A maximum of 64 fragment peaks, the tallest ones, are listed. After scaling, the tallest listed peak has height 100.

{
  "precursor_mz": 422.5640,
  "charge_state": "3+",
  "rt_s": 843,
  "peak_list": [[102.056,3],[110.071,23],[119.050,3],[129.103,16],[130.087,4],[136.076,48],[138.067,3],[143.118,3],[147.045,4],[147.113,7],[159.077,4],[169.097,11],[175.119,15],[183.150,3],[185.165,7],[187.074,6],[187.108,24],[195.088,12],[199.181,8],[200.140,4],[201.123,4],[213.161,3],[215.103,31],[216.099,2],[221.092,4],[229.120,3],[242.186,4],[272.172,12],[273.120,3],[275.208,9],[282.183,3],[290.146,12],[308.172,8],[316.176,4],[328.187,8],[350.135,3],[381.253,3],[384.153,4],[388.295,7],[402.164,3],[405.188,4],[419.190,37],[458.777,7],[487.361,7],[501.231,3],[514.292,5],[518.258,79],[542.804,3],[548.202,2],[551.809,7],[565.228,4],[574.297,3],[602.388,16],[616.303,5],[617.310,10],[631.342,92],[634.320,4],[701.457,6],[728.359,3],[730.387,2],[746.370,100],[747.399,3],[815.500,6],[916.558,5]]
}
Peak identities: y1+ +K at 147.113 | y2+ +K at 275.208 | y3+ +I at 388.295 | y4+ +V at 487.361 | y5+ +D at 602.388 | y6+ +V at 701.457 | y7+ +N at 815.500 | y8++ +T at 458.777 | y10++ +GE at 551.809 | b2+ +YG at 221.092 | b3+ +E at 350.135 | b5+ +TN at 565.228 | y1-H2O+ at 129.103 | y1-NH3+ at 130.087 | y9-H2O++ at 514.292 | y10-H2O++ at 542.804 | b5-NH3+ at 548.202 | imm. E at 102.056 | imm. Y at 136.076
Leading candidate: YGETNVDVIKK (possible) or YGETNVDVLKK (possible)
The I/L forms fit the peaks equally well.

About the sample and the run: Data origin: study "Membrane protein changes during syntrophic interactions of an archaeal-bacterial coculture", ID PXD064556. Species in the dataset: Nitratidesulfovibrio vulgaris str. Hildenborough and Methanococcus maripaludis S2. The sample: treatment: monoculture; material: whole cells; medium: CCMA medium, anaerobic, 37 °C; time: stationary phase. Protein cleavage by trypsin. Spectra from Orbitrap Exploris 480, fragmentation method HCD.